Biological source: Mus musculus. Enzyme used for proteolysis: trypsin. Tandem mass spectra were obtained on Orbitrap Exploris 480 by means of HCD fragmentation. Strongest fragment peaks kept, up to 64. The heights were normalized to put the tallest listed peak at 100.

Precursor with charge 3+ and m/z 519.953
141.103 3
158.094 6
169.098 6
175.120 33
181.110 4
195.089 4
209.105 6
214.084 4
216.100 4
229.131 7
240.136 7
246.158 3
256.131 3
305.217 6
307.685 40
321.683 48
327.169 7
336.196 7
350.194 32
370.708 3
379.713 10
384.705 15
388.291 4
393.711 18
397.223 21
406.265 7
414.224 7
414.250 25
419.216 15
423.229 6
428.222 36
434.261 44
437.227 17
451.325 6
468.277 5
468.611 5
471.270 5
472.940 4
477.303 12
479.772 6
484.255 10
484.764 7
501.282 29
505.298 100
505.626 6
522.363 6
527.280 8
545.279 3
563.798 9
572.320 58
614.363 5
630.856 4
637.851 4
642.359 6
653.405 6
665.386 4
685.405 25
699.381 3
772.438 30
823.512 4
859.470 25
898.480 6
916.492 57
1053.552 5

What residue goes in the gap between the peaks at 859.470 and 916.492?
They sit 57.022 apart, and that matches glycine (G) (residue mass 57.021).

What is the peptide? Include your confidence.
[+304.2071]-EAHGSSLASPAAR (confidence 0.99)

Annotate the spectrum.
int(PA-CO) at 141.103, y1-NH3 at 158.094, int(PA) at 169.098, y1 at 175.120, int(AH-CO) at 181.110, int(HG) at 195.089, int(AH) at 209.105, y2-NH3 at 229.131, int(PAA) at 240.136, y2 at 246.158, int(ASP) at 256.131, intact tag at 305.217, b3++ at 321.683, int(ASPA) at 327.169, b4++ at 350.194, b5-H2O++ at 384.705, b5++ at 393.711, y4-NH3 at 397.223, a1 at 406.265, y4 at 414.250, b6-H2O++ at 428.222, b1 at 434.261, b6++ at 437.227, a2 at 477.303, y5-NH3 at 484.255, b7-H2O++ at 484.764, y5 at 501.282, b2 at 505.298, y11++ at 527.280, b9-H2O++ at 563.798, y6 at 572.320, a3 at 614.363, b3 at 642.359, y7 at 685.405, b4 at 699.381, y8 at 772.438, y9 at 859.470, y10-H2O at 898.480, y10 at 916.492, y11 at 1053.552